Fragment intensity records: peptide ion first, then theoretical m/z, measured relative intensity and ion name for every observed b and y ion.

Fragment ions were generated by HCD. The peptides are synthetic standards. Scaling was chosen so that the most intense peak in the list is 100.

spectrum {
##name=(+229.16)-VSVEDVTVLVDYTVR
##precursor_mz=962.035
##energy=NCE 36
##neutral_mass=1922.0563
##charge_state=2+
mass/charge	height [%]	ion
175.12	29.0	y(1)
274.19	5.0	y(2)
329.24	48.0	b(1)
375.24	4.0	y(3)
416.27	32.0	b(2)
515.34	16.0	b(3)
538.30	100.0	y(4)
644.38	15.0	b(4)
653.33	7.0	y(5)
752.39	5.0	y(6)
759.41	57.0	b(5)
858.48	16.0	b(6)
865.48	10.0	y(7)
959.52	22.0	b(7)
964.55	5.0	y(8)
1058.59	18.0	b(8)
1065.59	12.0	y(9)
1164.66	30.0	y(10)
1171.68	12.0	b(9)
1270.75	4.0	b(10)
1279.69	12.0	y(11)
1385.77	16.0	b(11)
1408.73	14.0	y(12)
1507.80	7.0	y(13)
1594.83	24.0	y(14)
1649.88	1.0	b(13)
}

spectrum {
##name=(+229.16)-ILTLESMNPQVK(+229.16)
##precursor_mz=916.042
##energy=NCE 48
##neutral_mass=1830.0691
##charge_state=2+
mass/charge	height [%]	ion
343.25	100.0	b(1)
376.28	41.0	y(1)
456.34	58.0	b(2)
475.34	22.0	y(2)
557.39	47.0	b(3)
603.40	5.0	y(3)
670.47	16.0	b(4)
700.46	20.0	y(4)
799.51	23.0	b(5)
814.50	2.0	y(5)
886.54	13.0	b(6)
1017.59	1.0	b(7)
1131.63	2.0	b(8)
}

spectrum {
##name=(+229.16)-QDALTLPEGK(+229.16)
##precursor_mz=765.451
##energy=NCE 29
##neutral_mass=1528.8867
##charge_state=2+
mass/charge	height [%]	ion
358.23	16.0	b(1)
376.28	8.0	y(1)
433.30	19.0	y(2)
473.26	41.0	b(2)
544.29	15.0	b(3)
657.38	27.0	b(4)
659.39	100.0	y(4)
758.42	28.0	b(5)
772.48	17.0	y(5)
871.51	56.0	b(6)
873.52	33.0	y(6)
1057.65	41.0	y(8)
1097.60	7.0	b(8)
1172.67	9.0	y(9)
}

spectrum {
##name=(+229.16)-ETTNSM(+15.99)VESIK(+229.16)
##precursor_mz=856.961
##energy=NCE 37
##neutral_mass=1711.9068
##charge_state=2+
mass/charge	height [%]	ion
359.21	60.0	b(1)
376.28	100.0	y(1)
460.26	33.0	b(2)
489.36	31.0	y(2)
561.31	27.0	b(3)
576.39	63.0	y(3)
675.35	33.0	b(4)
705.43	42.0	y(4)
762.38	35.0	b(5)
804.50	27.0	y(5)
909.42	11.0	b(6)
951.54	2.0	y(6)
1008.49	5.0	b(7)
1038.57	3.0	y(7)
1137.53	7.0	b(8)
1152.61	2.0	y(8)
1224.56	5.0	b(9)
1253.66	2.0	y(9)
1337.65	4.0	b(10)
1354.71	3.0	y(10)
}

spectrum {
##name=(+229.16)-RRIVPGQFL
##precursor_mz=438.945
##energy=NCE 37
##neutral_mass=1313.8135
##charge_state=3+
mass/charge	height [%]	ion
132.10	29.0	y(1)
271.69	6.0	b(2)^2+
279.17	17.0	y(2)
328.23	5.0	b(3)^2+
377.77	18.0	b(4)^2+
386.27	2.0	b(1)
426.29	6.0	b(5)^2+
454.80	100.0	b(6)^2+
518.83	92.0	b(7)^2+
592.37	6.0	b(8)^2+
655.46	2.0	b(3)
908.60	5.0	b(6)
1036.66	3.0	b(7)
}

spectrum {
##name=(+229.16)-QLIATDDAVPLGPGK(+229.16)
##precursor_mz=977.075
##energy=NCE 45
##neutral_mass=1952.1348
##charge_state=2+
mass/charge	height [%]	ion
358.23	100.0	b(1)
376.28	12.0	y(1)
433.30	4.0	y(2)
471.31	61.0	b(2)
530.35	20.0	y(3)
584.40	29.0	b(3)
587.37	28.0	y(4)
655.43	13.0	b(4)
700.46	6.0	y(5)
756.48	3.0	b(5)
797.51	12.0	y(6)
871.51	5.0	b(6)
986.54	18.0	b(7)
1057.57	3.0	b(8)
}

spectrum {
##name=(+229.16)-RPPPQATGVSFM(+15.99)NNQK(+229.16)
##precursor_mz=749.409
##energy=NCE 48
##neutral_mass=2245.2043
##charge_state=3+
mass/charge	height [%]	ion
242.17	3.0	b(2)^2+
290.69	13.0	b(3)^2+
339.22	40.0	b(4)^2+
376.28	97.0	y(1)
386.27	100.0	b(1)
403.25	70.0	b(5)^2+
438.77	23.0	b(6)^2+
483.32	4.0	b(2)
489.29	34.0	b(7)^2+
504.33	37.0	y(2)
517.80	75.0	b(8)^2+
567.34	18.0	b(9)^2+
610.85	15.0	b(10)^2+
618.38	22.0	y(3)
732.42	18.0	y(4)
805.49	8.0	b(5)
876.53	4.0	b(6)
1034.59	14.0	b(8)
1220.69	2.0	b(10)
}

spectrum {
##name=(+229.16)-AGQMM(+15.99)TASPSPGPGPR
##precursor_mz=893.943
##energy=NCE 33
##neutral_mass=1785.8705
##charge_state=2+
mass/charge	height [%]	ion
301.21	100.0	b(1)
358.23	33.3	b(2)
486.29	100.0	b(3)
580.32	66.7	y(6)
617.33	33.3	b(4)
764.40	100.0	y(8)
851.44	66.7	y(9)
922.47	66.7	y(10)
1023.52	66.7	y(11)
}

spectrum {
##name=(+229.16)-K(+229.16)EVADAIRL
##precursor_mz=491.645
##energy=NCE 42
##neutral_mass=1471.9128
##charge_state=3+
mass/charge	height [%]	ion
132.10	3.0	y(1)
288.20	5.0	y(2)
294.22	6.0	b(1)^2+
358.74	26.0	b(2)^2+
401.29	2.0	y(3)
408.27	11.0	b(3)^2+
443.79	7.0	b(4)^2+
472.32	27.0	y(4)
501.31	100.0	b(5)^2+
536.82	27.0	b(6)^2+
587.35	3.0	y(5)
593.37	7.0	b(7)^2+
658.39	15.0	y(6)
757.46	3.0	y(7)
886.50	3.0	y(8)
1001.60	2.0	b(5)
1072.64	1.0	b(6)
}

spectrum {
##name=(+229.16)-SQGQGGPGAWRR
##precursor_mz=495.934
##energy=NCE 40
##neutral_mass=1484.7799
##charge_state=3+
mass/charge	height [%]	ion
175.12	100.0	y(1)
317.20	17.0	b(1)
371.71	13.0	y(6)^2+
400.22	11.0	y(7)^2+
428.73	8.0	y(8)^2+
445.26	21.0	b(2)
502.28	32.0	b(3)
521.27	6.0	y(10)^2+
630.34	17.0	b(4)
645.36	8.0	y(5)
656.34	11.0	b(11)^2+
687.36	15.0	b(5)
742.41	7.0	y(6)
744.38	20.0	b(6)
799.43	5.0	y(7)
856.45	5.0	y(8)
}

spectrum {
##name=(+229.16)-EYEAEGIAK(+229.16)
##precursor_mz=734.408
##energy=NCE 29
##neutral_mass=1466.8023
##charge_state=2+
mass/charge	height [%]	ion
359.21	81.0	b(1)
376.28	58.0	y(1)
447.31	74.0	y(2)
522.28	35.0	b(2)
560.40	16.0	y(3)
617.42	100.0	y(4)
651.32	83.0	b(3)
722.36	44.0	b(4)
746.46	44.0	y(5)
817.50	80.0	y(6)
851.40	82.0	b(5)
908.42	30.0	b(6)
946.54	36.0	y(7)
1021.50	55.0	b(7)
1092.54	41.0	b(8)
1109.60	63.0	y(8)
}

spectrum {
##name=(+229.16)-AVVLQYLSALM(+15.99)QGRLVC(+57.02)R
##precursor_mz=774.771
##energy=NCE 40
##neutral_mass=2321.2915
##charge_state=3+
mass/charge	height [%]	ion
175.12	41.0	y(1)
301.21	51.0	b(1)
335.15	11.0	y(2)
380.72	3.0	y(6)^2+
400.28	63.0	b(2)
434.22	8.0	y(3)
444.75	7.0	y(7)^2+
499.34	91.0	b(3)
547.30	15.0	y(4)
612.43	66.0	b(4)
740.49	100.0	b(5)
760.42	12.0	y(6)
888.48	5.0	y(7)
903.55	36.0	b(6)
912.48	5.0	y(15)^2+
994.58	1.0	b(16)^2+
1016.63	13.0	b(7)
1074.60	2.0	b(17)^2+
1103.67	6.0	b(8)
1174.70	3.0	b(9)
}